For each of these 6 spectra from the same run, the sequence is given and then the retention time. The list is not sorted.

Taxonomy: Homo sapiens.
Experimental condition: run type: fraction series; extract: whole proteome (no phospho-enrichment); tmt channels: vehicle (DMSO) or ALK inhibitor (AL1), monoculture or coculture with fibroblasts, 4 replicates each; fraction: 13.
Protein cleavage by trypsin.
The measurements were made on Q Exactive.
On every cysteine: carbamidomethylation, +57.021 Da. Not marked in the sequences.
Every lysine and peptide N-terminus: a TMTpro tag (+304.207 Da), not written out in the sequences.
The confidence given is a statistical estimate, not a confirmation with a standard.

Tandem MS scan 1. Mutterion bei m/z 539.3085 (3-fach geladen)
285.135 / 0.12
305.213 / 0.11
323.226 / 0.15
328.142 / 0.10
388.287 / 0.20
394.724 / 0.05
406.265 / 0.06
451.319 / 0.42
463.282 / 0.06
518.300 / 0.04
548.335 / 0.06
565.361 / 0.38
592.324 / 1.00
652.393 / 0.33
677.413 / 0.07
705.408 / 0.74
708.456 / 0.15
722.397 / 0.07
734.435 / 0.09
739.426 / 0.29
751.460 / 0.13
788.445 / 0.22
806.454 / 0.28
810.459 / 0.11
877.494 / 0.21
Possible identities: {"TGEITASSNK": "99%"}
Fragment ions:
305.213,cleaved tag
406.265,b(1)
451.319,y(1)
463.282,b(2)
548.335,y(2)-NH3
565.361,y(2)
592.324,b(3)
652.393,y(3)
677.413,a(4)
705.408,b(4)
722.397,y(4)-NH3
739.426,y(4)
788.445,b(5)-H2O
806.454,b(5)
810.459,y(5)
877.494,b(6)
Recorded at 36.4 min

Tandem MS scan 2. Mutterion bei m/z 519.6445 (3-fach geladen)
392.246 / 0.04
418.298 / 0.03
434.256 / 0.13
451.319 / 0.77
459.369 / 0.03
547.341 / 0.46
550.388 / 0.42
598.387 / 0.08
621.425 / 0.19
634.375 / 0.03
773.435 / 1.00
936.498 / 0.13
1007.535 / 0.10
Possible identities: {"ELPEYAVK": "99%"}
Fragment ions:
434.256,b(1)
451.319,y(1)
547.341,b(2)
550.388,y(2)
621.425,y(3)
773.435,b(4)
936.498,b(5)
1007.535,b(6)
Recorded at 52.0 min

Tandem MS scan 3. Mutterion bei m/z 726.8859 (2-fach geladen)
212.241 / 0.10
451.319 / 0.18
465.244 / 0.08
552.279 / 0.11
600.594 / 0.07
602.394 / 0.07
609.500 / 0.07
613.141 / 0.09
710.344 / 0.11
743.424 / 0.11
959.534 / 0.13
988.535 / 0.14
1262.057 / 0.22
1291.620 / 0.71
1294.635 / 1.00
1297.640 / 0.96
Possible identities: {"CSTGYEK": "95%"}
Fragment ions:
451.319,y(1)
465.244,b(1)
552.279,b(2)
710.344,b(4)
743.424,y(3)
Recorded at 33.4 min

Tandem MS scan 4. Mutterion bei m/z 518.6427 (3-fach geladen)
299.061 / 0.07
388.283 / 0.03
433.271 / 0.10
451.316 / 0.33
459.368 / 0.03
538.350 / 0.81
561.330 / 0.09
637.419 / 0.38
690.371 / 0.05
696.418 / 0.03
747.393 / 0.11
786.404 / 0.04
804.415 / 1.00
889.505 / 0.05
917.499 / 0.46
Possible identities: {"QQEGGIVSK": "99%"}
Fragment ions:
433.271,b(1)
451.316,y(1)
538.350,y(2)
561.330,b(2)
637.419,y(3)
690.371,b(3)
747.393,b(4)
786.404,b(5)-H2O
804.415,b(5)
889.505,a(6)
917.499,b(6)
Recorded at 38.2 min

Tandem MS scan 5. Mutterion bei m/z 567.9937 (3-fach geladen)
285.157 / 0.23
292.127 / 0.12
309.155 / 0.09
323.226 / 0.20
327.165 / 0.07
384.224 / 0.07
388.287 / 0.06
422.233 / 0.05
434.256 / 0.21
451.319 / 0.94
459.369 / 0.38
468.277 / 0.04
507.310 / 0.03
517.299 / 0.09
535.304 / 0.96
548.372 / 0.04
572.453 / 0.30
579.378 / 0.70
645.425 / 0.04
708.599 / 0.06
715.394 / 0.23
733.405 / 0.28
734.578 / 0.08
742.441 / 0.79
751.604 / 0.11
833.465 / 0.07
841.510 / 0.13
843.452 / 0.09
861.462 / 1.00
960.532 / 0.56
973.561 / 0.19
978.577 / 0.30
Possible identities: {"ETPTQVYQK": "99%"}
Fragment ions:
292.127,YQ internal
309.155,PTQ-H2O internal
327.165,PTQ internal
434.256,b(1)
451.319,y(1)
507.310,a(2)
517.299,b(2)-H2O
535.304,b(2)
579.378,y(2)
715.394,b(4)-H2O
733.405,b(4)
742.441,y(3)
833.465,a(5)
841.510,y(4)
843.452,b(5)-H2O
861.462,b(5)
960.532,b(6)
Recorded at 41.5 min

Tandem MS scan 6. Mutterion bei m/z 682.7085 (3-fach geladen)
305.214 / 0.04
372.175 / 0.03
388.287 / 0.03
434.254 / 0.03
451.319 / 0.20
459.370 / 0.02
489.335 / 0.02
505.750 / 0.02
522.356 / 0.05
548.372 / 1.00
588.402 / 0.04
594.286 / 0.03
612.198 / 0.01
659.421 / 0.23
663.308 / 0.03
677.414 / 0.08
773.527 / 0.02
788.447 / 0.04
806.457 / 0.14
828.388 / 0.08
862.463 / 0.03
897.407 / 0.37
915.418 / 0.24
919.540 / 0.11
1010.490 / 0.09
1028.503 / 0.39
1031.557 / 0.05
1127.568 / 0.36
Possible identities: {"ECSFSLVLEEPK": "99%"}
Fragment ions:
305.214,cleaved tag
372.175,LEE internal
434.254,b(1)
451.319,y(1)
548.372,y(2)
594.286,b(2)
663.308,b(3)-H2O
677.414,y(3)
788.447,y(4)-H2O
806.457,y(4)
828.388,b(4)
897.407,b(5)-H2O
915.418,b(5)
919.540,y(5)
1010.490,b(6)-H2O
1028.503,b(6)
1127.568,b(7)
Recorded at 64.9 min